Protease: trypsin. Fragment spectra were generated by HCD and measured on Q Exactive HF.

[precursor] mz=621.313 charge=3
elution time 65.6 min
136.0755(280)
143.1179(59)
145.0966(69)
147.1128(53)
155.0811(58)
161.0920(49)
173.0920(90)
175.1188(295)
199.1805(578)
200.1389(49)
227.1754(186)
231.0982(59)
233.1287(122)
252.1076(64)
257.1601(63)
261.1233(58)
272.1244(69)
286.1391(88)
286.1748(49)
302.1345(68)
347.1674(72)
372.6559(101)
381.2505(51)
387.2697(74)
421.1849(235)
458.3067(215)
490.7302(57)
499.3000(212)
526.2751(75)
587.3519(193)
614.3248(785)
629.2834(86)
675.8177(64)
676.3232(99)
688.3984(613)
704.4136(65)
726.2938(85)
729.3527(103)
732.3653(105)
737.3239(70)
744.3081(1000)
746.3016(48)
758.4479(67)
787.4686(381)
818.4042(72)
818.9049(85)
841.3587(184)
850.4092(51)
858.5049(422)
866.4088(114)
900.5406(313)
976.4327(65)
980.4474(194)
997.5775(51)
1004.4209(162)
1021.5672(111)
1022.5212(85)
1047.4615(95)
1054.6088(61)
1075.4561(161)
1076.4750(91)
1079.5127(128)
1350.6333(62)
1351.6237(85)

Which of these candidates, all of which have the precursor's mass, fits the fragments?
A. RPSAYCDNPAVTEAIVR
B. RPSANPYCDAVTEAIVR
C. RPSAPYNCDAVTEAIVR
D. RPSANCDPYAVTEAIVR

Answer: D (RPSANCDPYAVTEAIVR). Matches among the b and y ions: 9 for A, 10 for B, 9 for C and 16 for D.

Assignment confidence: near certain
What each peak is:
- 136.08: immonium Y
- 175.12: y1
- 231.10: int TE
- 233.13: int PY-CO
- 257.16: y2-NH3
- 261.12: int PY
- 302.13: int TEA
- 372.66: b7(2+)
- 387.27: y3
- 421.18: b8(2+)
- 458.31: y4
- 526.28: b5
- 587.35: y5
- 629.28: b6
- 688.40: y6
- 726.29: b7-H2O
- 744.31: b7
- 787.47: y7
- 841.36: b8
- 858.50: y8
- 976.43: a9
- 1004.42: b9
- 1021.57: y9
- 1047.46: a10
- 1075.46: b10